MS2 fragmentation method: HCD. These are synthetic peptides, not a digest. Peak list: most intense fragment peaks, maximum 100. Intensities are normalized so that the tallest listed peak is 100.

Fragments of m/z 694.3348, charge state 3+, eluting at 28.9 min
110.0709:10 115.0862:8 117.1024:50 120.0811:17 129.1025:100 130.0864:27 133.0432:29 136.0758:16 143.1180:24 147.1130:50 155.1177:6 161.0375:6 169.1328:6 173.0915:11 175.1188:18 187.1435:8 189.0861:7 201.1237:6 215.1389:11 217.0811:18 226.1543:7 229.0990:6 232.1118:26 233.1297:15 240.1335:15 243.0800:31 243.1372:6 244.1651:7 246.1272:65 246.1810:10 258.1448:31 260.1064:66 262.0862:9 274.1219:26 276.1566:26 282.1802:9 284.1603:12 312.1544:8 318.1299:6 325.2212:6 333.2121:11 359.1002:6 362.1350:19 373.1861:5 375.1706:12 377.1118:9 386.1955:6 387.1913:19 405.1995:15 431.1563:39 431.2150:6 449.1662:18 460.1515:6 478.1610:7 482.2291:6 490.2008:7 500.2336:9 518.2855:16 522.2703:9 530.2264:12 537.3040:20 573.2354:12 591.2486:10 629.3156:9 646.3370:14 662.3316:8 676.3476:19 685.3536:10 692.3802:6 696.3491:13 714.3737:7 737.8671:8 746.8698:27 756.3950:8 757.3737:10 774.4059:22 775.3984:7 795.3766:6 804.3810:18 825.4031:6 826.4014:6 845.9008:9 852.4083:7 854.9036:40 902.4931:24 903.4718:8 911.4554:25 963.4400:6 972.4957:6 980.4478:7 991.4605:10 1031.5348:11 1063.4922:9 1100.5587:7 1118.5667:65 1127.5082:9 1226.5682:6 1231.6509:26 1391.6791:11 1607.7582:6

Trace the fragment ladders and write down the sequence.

The neutral mass is 2079.983 Da for the 3+ precursor at m/z 694.3348.

We read the y series from the C-terminus, starting from water plus a proton (19.018):
y1 147.1130: +128.0952 = K
y2 276.1566: +129.0436 = E
y3 405.1995: +129.0429 = E
y4 518.2855: +113.0860 = L/I
y5 646.3370: +128.0515 = Q
y6 774.4059: +128.0689 = Q
y7 902.4931: +128.0872 = K
y8 1031.5348: +129.0417 = E
y9 1118.5667: +87.0319 = S
y10 1231.6509: +113.0842 = L/I
y11 1391.6791: +160.0282 = C(+57.02)
y13 1607.7582: +216.0791 = a gap (could be D + T, or E + S, in either order)
Beyond the last y ion, up to the whole peptide (MH+): 473.23 = residues left unassigned

From the N-terminus, the b series, with one proton (1.007) as its origin:
b2 260.1064: +259.0991 = a gap (could be C(+57.02) + V, or M + Q, in either order)
b3 373.1861: +113.0797 = L/I
b? 963.4400: +590.2539 = residues left unassigned

The complement of y 1607.7582 lies 101.05 from b 373.1861: T

The steps fix (259.0991 Da)LT(216.0791 Da)C(+57.02)LSEKQQLEEK, where a mass stands for residues that they leave open. Leu and Ile weigh the same, so both are written L.

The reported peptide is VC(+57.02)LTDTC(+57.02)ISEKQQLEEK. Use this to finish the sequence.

259.0991: VC(+57.02), 259.099 by calculation
216.0791: DT, 216.075 by calculation
The whole peptide comes to 2079.982 Da, against 2079.983 measured.

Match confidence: 0.99
What each peak is: [(129.10, "y1-18"), (130.09, "y1-17"), (133.04, "C(cam) immonium"), (147.11, "y1"), (187.14, "int LT-28"), (189.09, "int TD-28"), (201.12, "int IS"), (215.14, "int LT"), (217.08, "int TD"), (232.11, "a2"), (246.13, "int C(+57.02)L-28"), (258.14, "y2-18"), (260.11, "b2"), (262.09, "int TC(+57.02)"), (274.12, "int C(+57.02)L"), (276.16, "y2"), (318.13, "int TDT"), (359.10, "int DTC(+57.02)-18"), (373.19, "b3"), (375.17, "int C(+57.02)LT"), (377.11, "int DTC(+57.02)"), (387.19, "y3-18"), (405.20, "y3"), (431.22, "int LTDT"), (478.16, "int TDTC(+57.02)"), (500.23, "int QLEE"), (518.29, "y4"), (629.32, "y5-17"), (646.34, "y5"), (696.35, "y11^2+"), (737.87, "y12-18^2+"), (746.87, "y12^2+"), (756.40, "y6-18"), (757.37, "y6-17"), (774.41, "y6"), (795.38, "y13-18^2+"), (804.38, "y13^2+"), (845.90, "y14-18^2+"), (854.90, "y14^2+"), (902.49, "y7"), (911.46, "y15^2+"), (963.44, "b8"), (991.46, "y16^2+"), (1031.53, "y8"), (1100.56, "y9-18"), (1118.57, "y9"), (1231.65, "y10"), (1391.68, "y11"), (1607.76, "y13")]